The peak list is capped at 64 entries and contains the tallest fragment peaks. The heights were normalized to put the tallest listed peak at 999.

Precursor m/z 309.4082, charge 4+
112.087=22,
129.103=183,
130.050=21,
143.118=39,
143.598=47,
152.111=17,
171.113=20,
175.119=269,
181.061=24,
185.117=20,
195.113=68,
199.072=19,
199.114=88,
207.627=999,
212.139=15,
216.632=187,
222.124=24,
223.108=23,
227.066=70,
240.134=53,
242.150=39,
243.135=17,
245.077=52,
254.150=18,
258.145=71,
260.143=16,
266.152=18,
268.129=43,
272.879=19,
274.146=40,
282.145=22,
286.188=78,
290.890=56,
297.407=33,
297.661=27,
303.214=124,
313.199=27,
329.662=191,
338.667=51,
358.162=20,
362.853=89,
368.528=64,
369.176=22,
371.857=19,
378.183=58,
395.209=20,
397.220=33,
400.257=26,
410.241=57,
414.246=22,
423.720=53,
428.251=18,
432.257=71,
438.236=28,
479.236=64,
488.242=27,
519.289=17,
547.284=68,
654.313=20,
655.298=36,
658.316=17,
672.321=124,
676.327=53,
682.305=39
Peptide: MKEGLEDEKR
Match confidence: almost certain, 99%
PTMs: none | Molecular formula: C50H87N15O19S | Calculated monoisotopic mass: 1233.6023 Da | Mass error: +1.1 ppm | Share of listed intensity explained: 68% | Cleavages seen: 9 of 9 | Protein's organism: Homo sapiens | Neutral mass: 1233.604 Da | Order not fixed by the main ion series: none
Assigned peaks:
m/z 175.12: y(1)
m/z 303.21: y(2)
m/z 152.11: y(2)++
m/z 432.26: y(3)
m/z 216.63: y(3)++
m/z 547.28: y(4)
m/z 274.15: y(4)++
m/z 676.33: y(5)
m/z 338.67: y(5)++
m/z 395.21: y(6)++
m/z 423.72: y(7)++
m/z 488.24: y(8)++
m/z 368.53: y(9)+++
m/z 260.14: b(2)
m/z 286.19: y(2)-NH3
m/z 143.60: y(2)-NH3++
m/z 414.25: y(3)-H2O
m/z 207.63: y(3)-H2O++
m/z 658.32: y(5)-H2O
m/z 329.66: y(5)-H2O++
m/z 479.24: y(8)-H2O++
m/z 143.12: int GL-CO
m/z 171.11: int GL
m/z 227.07: int ED-H2O
m/z 240.13: int KE-H2O
m/z 243.14: int LE
m/z 245.08: int ED
m/z 258.15: int KE
m/z 358.16: int LED
m/z 428.25: int KEGL
m/z 112.09: immonium R-NH3

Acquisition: Taxon: Homo sapiens. Proteins were digested with trypsin. Fragmentation by HCD.